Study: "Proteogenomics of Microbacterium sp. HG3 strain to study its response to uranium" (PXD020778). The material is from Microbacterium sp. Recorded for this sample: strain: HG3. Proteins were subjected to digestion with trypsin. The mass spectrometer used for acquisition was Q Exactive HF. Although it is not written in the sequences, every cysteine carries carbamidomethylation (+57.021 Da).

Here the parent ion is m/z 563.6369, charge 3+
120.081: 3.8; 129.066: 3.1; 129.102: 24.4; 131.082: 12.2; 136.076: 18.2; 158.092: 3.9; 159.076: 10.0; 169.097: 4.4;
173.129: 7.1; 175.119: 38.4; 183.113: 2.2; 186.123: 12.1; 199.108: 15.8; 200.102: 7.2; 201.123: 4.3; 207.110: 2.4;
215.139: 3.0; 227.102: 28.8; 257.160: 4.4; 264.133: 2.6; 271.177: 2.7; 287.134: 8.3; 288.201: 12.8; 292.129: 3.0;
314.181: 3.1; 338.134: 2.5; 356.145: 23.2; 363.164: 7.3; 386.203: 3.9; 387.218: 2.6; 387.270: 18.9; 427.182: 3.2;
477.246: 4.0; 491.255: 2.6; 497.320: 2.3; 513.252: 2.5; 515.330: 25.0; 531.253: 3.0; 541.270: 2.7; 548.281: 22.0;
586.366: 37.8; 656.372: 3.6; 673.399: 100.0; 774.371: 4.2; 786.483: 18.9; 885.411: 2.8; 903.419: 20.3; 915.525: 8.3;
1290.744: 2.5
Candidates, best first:
#1 GKQYAPEEISAQVLR (confidence 0.99)
Modified residues: none | Share of listed intensity explained: 91% | Cleavages seen: 12 of 14 | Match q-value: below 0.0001 | Protein: Chaperone protein DnaK (dnaK_1, A0A4Y4B509) | Residues the ladder does not order: G1-K2, P6-E7
Annotated peaks:
673.399	y6+
175.119	y1+
586.366	y5+
227.102	int. PE
515.330	y4+
356.145	int. PEE
548.281	b5+
903.419	b8+
786.483	y7+
387.270	y3+
136.076	immonium Y
199.108	int. PE-CO
288.201	y2+
131.082	int. SA-CO
186.123	b2+
159.076	int. SA
287.134	int. SAQ
915.525	y8+
363.164	int. QYA
200.102	int. AQ
173.129	int. IS-CO
169.097	b2-NH3+
257.160	int. KQ
201.123	int. IS
774.371	b7+
477.246	b4+
386.203	int. SAQV
158.092	y1-NH3+
656.372	y6-NH3+
427.182	int. APEE
314.181	b3+
531.253	b5-NH3+
292.129	int. QY
885.411	b8-H2O+
271.177	y2-NH3+
264.133	int. QY-CO
338.134	int. PEE-H2O
497.320	y4-H2O+
183.113	int. IS-H2O